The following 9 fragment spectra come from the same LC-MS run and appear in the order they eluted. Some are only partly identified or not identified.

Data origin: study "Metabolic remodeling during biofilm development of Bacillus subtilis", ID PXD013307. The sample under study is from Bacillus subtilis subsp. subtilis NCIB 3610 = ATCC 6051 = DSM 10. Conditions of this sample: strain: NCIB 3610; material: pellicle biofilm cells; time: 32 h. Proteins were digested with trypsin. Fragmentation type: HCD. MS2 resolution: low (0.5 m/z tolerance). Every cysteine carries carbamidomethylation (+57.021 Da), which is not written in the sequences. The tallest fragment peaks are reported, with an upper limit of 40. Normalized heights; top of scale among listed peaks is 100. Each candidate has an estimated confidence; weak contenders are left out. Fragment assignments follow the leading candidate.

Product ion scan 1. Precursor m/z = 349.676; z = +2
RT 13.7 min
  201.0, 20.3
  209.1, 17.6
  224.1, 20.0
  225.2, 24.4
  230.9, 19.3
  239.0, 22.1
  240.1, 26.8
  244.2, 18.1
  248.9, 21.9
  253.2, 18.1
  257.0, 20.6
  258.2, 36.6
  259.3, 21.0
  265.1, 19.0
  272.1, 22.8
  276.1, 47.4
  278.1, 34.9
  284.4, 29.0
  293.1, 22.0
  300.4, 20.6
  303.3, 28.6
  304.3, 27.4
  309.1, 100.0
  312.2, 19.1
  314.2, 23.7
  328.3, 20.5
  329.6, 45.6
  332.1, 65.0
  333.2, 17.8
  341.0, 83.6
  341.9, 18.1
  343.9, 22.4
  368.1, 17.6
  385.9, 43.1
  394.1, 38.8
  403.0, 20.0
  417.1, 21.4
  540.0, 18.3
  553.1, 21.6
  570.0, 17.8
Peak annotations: none made
Best hit: no reliable match

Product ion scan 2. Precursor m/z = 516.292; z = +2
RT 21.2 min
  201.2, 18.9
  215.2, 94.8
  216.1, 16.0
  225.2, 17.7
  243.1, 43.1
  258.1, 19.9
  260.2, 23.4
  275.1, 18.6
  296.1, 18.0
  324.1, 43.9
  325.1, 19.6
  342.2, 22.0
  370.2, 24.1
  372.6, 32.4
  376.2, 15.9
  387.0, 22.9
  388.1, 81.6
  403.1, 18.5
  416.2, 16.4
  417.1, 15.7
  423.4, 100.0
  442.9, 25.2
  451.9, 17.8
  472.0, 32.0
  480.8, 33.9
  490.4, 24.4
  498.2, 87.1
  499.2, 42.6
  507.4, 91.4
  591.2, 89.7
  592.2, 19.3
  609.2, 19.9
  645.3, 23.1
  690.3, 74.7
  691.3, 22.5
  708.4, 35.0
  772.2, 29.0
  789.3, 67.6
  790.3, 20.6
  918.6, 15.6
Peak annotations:
- 275.1: y2 +QK
- 376.2: y3 +T
- 591.2: y5 +TN
- 296.1: y5^2+
- 690.3: y6 +V
- 789.3: y7 +V
- 451.9: y8^2+ +I
- 243.1: b2 +EI
- 342.2: b3 +V
- 258.1: y2-NH3
- 225.2: b2-H2O
- 324.1: b3-H2O
- 215.2: a2
- 507.4: prec-H2O^2+
- 592.2: y5 M+1
- 691.3: y6 M+1
- 790.3: y7 M+1
Best hit: EIVVTNTQK [almost certain, 99%]
Modified residues: none
Molecular formula: C44H78N12O16
Explained intensity: 48%

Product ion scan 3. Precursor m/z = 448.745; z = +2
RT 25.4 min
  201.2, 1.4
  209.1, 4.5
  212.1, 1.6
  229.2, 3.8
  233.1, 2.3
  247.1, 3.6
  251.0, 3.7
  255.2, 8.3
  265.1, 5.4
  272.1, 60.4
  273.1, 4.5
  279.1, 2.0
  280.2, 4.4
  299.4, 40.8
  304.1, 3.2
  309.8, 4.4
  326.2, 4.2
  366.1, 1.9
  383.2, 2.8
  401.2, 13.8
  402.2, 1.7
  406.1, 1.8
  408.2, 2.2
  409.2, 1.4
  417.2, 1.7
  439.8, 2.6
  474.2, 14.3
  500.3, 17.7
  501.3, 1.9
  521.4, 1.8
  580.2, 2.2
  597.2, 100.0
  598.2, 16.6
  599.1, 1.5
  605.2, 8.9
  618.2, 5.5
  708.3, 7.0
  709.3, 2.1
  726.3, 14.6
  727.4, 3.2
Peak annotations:
- 401.2: y3 +EPR
- 500.3: y4 +V
- 597.2: y5 +P
- 299.4: y5^2+
- 726.3: y6 +E
- 255.2: y2-NH3
- 383.2: y3-H2O
- 580.2: y5-NH3
- 708.3: y6-H2O
- 272.1: y2 or a3
- 439.8: prec-H2O^2+
- 402.2: y3 M+1
- 501.3: y4 M+1
- 598.2: y5 M+1
- 727.4: y6 M+1
Best hit: GLEPVEPR [highly likely, 90%]
Modified residues: none
Molecular formula: C39H65N11O13
Explained intensity: 76%

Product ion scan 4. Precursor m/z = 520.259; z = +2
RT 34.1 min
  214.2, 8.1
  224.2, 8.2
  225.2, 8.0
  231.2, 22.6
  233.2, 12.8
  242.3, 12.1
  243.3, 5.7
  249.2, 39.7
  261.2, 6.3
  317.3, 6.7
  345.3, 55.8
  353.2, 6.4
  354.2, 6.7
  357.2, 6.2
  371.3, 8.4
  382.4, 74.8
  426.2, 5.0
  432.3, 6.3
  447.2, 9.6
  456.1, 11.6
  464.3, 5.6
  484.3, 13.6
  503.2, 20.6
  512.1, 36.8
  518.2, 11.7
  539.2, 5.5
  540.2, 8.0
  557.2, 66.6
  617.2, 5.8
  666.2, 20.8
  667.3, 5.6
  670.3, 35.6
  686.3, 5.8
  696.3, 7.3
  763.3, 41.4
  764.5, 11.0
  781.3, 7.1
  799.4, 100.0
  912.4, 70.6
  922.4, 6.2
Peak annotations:
- 317.3: y3 +AVK
- 432.3: y4 +D
- 503.2: y5 +A
- 666.2: y6 +Y
- 763.3: y7 +P
- 382.4: y7^2+
- 456.1: y8^2+ +F
- 249.2: a2
- 512.1: prec-NH3^2+
- 667.3: y6 M+1
- 764.5: y7 M+1
Best hit: EFPYADAVK [highly likely, 95%]
Modified residues: none
Molecular formula: C49H70N10O15
Explained intensity: 34%

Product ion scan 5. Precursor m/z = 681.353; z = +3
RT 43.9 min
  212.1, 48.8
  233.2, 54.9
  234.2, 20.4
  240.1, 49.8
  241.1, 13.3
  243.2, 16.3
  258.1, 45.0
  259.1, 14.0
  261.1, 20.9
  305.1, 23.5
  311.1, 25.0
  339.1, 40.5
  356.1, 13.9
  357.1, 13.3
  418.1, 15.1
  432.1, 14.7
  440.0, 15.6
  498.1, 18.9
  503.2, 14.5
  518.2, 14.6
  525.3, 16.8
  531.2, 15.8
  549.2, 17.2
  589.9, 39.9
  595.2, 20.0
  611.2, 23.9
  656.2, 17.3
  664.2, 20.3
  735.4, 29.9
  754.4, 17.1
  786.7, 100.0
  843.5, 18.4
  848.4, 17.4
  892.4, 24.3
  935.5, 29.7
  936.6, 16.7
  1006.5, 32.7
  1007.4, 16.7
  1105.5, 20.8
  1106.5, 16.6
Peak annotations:
- 418.1: y3 +QDR
- 664.2: y5 +FV
- 261.1: b2 +FI
- 243.2: b2-H2O
- 843.5: b7-NH3
- 233.2: a2
- 518.2: b4 or y10^2+
Best hit: FIEQKTIFEAGGGFVQDR [about even, 50%]; alternatively none of these [about even, 50%]

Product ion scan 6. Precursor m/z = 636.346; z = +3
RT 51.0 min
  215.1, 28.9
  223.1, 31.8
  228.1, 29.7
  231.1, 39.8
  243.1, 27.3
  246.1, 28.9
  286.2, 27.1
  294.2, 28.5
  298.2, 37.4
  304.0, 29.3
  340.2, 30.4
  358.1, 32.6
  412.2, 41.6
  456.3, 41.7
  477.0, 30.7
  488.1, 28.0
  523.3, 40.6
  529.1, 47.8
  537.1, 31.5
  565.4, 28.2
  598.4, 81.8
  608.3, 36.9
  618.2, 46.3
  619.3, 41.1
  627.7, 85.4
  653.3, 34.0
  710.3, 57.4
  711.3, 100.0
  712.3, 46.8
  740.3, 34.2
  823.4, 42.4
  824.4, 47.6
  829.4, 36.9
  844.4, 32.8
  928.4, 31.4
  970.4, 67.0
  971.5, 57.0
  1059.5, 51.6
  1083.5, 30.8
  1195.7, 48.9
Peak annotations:
- 304.0: y2 +ER
- 529.1: y4 +PK
- 1195.7: y10
- 598.4: y10^2+
- 829.4: y15^2+
- 243.1: b4^2+
- 286.2: y2-H2O
- 223.1: a2
Best hit: YSYAGGIPLETLIPKER [about even, 45%]; alternatively none of these [about even, 55%]

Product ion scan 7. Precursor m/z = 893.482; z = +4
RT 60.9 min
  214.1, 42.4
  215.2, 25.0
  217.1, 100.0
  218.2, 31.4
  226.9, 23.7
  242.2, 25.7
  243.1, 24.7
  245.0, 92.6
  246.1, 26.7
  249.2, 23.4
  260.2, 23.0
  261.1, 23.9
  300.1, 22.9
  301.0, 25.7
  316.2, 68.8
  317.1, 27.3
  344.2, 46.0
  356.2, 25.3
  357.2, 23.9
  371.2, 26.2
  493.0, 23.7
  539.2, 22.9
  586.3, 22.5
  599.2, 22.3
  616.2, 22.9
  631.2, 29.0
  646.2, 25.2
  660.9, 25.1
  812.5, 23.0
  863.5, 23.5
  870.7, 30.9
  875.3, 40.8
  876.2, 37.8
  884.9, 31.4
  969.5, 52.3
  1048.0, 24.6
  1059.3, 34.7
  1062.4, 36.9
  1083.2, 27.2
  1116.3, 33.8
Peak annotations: none made
Best hit: no peptide assigned

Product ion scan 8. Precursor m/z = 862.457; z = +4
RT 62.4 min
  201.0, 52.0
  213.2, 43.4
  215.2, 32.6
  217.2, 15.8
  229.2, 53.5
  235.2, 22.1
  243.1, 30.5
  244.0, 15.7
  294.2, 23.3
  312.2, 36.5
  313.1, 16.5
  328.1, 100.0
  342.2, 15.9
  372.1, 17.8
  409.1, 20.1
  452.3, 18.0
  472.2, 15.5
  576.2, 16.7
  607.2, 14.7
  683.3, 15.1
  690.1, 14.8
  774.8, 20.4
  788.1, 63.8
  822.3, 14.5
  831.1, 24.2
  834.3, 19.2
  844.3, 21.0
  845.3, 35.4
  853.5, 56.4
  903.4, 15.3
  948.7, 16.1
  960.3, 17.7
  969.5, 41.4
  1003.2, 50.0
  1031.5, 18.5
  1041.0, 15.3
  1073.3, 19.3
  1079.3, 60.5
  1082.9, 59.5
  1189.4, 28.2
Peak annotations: none made
Best hit: unknown

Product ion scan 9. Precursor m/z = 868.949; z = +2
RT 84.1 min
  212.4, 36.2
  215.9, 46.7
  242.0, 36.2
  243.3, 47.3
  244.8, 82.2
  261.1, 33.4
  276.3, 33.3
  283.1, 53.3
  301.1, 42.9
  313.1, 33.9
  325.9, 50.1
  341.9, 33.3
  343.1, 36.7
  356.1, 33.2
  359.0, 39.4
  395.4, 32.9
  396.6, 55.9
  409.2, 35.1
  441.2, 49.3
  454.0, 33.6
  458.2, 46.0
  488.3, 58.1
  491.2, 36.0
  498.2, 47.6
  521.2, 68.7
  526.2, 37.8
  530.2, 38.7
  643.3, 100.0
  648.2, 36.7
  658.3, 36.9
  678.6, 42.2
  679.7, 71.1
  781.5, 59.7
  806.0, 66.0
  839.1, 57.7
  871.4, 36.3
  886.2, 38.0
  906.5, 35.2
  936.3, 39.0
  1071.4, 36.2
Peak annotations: none made
Best hit: no peptide assigned